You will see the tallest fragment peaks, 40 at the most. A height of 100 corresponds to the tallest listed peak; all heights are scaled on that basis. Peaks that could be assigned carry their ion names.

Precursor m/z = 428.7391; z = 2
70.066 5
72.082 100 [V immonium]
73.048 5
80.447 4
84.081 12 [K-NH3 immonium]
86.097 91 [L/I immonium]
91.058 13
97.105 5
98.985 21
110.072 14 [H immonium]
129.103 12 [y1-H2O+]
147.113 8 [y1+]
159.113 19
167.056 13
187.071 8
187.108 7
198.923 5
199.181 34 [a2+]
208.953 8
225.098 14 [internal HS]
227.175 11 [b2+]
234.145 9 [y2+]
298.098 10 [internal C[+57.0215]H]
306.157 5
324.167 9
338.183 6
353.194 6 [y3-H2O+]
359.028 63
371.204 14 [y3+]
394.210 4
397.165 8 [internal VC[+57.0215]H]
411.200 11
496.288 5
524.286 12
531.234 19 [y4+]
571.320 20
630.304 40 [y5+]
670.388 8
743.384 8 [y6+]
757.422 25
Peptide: LLVC[+57.0215]HSK (prob. 99%)
PTMs: carbamidomethylation on C4
Formula: C37H65N11O10S
Theoretical neutral mass: 855.4637 Da
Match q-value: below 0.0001
Source protein: Transcriptional regulator, TetR family (TPHV1_50135, A0A0B7H0T7)
Observed mass: 855.464 Da

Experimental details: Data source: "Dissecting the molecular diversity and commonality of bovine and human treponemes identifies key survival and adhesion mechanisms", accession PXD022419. The sample: organism: Treponema phagedenis; material: cell pellet. Protease used: trypsin. Instrument for these spectra: Q Exactive.